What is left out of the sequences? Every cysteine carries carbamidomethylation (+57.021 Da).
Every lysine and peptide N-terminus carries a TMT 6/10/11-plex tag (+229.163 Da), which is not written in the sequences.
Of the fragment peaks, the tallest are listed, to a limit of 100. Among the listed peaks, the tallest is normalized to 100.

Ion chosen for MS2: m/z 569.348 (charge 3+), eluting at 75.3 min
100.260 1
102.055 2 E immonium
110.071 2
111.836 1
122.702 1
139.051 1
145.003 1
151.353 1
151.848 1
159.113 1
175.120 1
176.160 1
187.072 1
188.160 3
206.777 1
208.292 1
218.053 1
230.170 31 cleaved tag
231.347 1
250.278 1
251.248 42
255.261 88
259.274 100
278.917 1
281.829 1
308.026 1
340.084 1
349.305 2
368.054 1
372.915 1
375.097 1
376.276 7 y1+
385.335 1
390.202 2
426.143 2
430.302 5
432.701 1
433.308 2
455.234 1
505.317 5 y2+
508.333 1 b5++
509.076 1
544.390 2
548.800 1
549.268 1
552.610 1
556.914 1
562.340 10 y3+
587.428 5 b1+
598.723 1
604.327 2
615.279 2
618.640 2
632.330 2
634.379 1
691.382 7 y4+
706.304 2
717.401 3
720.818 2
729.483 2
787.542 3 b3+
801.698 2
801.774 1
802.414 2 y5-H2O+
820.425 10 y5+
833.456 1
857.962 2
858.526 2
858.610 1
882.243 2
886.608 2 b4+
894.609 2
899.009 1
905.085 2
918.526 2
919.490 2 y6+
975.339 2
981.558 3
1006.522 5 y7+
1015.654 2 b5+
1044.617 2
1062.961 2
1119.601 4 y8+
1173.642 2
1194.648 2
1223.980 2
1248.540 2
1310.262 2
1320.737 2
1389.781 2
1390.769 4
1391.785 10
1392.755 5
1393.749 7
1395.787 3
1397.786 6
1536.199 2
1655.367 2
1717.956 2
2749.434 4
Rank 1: KISVEEGEK
Reliability: 0.90
Mods: only the fixed ones; Molecular formula: C67[13C]12H135N14[15N]3O23; Theoretical neutral mass: 1705.0230 Da; Intensity explained: 20%; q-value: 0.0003; Protein: rRNA 2'-O-methyltransferase fibrillarin (MGAL_10B073723, A0A8B6ENU1); Measured neutral mass: 1705.022 Da

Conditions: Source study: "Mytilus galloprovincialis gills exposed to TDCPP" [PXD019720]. Organism: Mytilus galloprovincialis. The sample: run type: fraction series; material: gills; mixed conditions: control, solvent control (acetone) and TDCPP 10 µg/L at 7 and 28 days; extract: high pH reversed-phase peptide fraction; fraction: fraction 4. Digestion enzyme: trypsin. The experiment used LTQ Orbitrap Elite as its mass spectrometer.